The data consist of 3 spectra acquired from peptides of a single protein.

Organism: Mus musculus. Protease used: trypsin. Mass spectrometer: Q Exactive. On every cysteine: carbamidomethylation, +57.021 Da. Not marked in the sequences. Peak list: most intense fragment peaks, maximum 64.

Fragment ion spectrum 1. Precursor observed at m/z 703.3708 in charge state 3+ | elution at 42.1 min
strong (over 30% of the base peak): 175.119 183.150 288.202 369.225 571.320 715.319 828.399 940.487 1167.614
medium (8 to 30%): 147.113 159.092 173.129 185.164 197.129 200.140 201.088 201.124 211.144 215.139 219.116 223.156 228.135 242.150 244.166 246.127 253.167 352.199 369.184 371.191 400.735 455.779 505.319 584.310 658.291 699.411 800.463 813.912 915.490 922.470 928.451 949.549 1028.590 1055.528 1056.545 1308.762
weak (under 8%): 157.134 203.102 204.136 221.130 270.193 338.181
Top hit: IRPLNSDGSLNLLGCEPPR
Match probability: 99%
Matched peaks:
y6+: 715.319
y3+: 369.225
y7+: 828.399
int(PL-CO): 183.150
b11+: 1167.614
b9+: 940.487
y1+: 175.119
y9+: 1055.528
b9-H2O+: 922.470
int(PL): 211.144
int(SL): 201.124
y3-NH3+: 352.199
b11++: 584.310
b2-NH3+: 253.167
int(LN): 228.135
int(LN-CO): 200.140
int(SL-CO): 173.129
b2+: 270.193

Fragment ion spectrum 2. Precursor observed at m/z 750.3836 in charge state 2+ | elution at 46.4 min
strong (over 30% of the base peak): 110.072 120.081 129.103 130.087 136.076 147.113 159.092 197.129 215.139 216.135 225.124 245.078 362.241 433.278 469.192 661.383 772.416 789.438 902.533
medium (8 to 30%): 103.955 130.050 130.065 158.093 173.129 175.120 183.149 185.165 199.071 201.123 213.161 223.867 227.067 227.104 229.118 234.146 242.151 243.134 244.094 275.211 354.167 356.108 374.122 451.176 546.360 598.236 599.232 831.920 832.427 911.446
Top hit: [Gln->pyro-Glu]-QLEDELQDLASKK
Match probability: 99%
Matched peaks:
int(ED): 245.078
y1-H2O+: 129.103
a2+: 197.129
y1+: 147.113
b4+: 469.192
b2+: 225.124
y6+: 661.383
y7+: 789.438
y8+: 902.533
y7-NH3+: 772.416
int(LE-CO): 215.139
y3+: 362.241
y1-NH3+: 130.087
y4+: 433.278
int(SK): 216.135
b5+: 598.236
int(ED-H2O): 227.067
b3+: 354.167
int(LE): 243.134
y5+: 546.360
b4-H2O+: 451.176
int(LQ): 242.151
y2+: 275.211
int(DL-CO): 201.123
int(EDE): 374.122
int(QD): 244.094
int(EDE-H2O): 356.108
int(DL): 229.118

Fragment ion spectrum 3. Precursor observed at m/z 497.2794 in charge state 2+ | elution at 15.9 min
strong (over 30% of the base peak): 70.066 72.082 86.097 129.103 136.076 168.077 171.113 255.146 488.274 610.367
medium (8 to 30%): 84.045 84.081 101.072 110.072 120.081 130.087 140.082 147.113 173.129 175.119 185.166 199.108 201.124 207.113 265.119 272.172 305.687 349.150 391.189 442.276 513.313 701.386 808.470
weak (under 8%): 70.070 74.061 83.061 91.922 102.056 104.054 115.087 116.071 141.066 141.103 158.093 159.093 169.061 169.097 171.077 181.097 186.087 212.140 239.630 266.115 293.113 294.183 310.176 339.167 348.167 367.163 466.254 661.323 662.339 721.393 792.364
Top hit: QGPTPAGLPR
Match probability: 99%
Matched peaks:
P immonium: 70.066
L/I immonium: 86.097
y6+: 610.367
b2-H2O+: 168.077
a3+: 255.146
int(GL): 171.113
precursor-H2O++: 488.274
y6++: 305.687
y1+: 175.119
y2+: 272.172
y8+: 808.470
Q-NH3 immonium: 84.045
y4+: 442.276
a1+: 101.072
int(PT): 199.108
y5+: 513.313
int(PA-CO): 141.103
b2-NH3+: 169.061
T immonium: 74.061
b2+: 186.087
int(PA): 169.097
int(PT-H2O): 181.097
b3-NH3+: 266.115
a2+: 158.093
b4-NH3+: 367.163

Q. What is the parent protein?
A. Serine/threonine-protein kinase MRCK beta (Cdc42bpb, Q7TT50).